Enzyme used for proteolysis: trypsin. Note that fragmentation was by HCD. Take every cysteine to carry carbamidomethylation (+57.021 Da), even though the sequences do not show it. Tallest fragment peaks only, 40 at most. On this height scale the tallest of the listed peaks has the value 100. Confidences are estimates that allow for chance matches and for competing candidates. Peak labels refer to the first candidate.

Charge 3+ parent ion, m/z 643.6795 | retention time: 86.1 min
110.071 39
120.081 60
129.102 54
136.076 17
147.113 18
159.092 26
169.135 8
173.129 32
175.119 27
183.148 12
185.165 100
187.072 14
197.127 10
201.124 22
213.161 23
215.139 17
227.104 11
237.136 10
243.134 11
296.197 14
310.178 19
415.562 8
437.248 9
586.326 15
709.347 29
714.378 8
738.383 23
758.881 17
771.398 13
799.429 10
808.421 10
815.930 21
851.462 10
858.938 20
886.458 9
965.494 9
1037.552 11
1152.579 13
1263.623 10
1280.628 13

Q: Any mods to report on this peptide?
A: Modifications to report: none.

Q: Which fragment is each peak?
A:
147.113 y1 +K
310.178 y2 +Y
738.383 y6
851.462 y7 +L
1037.552 y8 +W
1152.579 y9 +D
1280.628 y10 +Q
709.347 y11(2+) +H
758.881 y12(2+) +V
808.421 y13(2+) +V
858.938 y14(2+) +T
213.161 b2 +VL
129.102 y1-18
1263.623 y10-17
296.197 b3-18
185.165 a2
173.129 int(TV-28)
197.127 int(LT-18)
201.124 int(TV)
215.139 int(LT)
237.136 int(VH)
110.071 Imm-H
136.076 Imm-Y
159.092 Imm-W

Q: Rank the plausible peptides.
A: VLTVVHQDWLNGKEYK (0.99)